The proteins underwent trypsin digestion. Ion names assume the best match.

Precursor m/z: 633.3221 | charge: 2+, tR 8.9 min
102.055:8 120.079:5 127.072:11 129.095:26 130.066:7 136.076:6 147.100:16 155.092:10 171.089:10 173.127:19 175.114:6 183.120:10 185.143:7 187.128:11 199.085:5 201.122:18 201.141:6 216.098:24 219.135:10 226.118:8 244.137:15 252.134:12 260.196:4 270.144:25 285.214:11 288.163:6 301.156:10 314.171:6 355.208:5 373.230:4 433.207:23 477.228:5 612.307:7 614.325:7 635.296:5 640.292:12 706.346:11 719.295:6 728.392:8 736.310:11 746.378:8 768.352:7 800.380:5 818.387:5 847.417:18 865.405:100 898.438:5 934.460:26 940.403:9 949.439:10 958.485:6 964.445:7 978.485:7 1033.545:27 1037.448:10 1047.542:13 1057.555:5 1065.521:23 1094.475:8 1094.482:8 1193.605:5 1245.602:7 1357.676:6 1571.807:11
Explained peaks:
- y4+, 477.228
- y5+, 640.292
- y6+, 768.352
- y7+, 865.405
- y7++, 433.207
- y8+, 978.485
- y9+, 1065.521
- b2+, 201.122
- b3-H2O+, 270.144
- a2+, 173.127
- internal-PQYSNE, 719.295
- imm. E, 102.055
- imm. Y, 136.076
Suggested sequence: VTSLPQYSNEK (99%)
Mods: none
Elemental formula: C55H88N14O20
Bond coverage: 6 of 10
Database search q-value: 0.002
Neutral mass: 1264.630 Da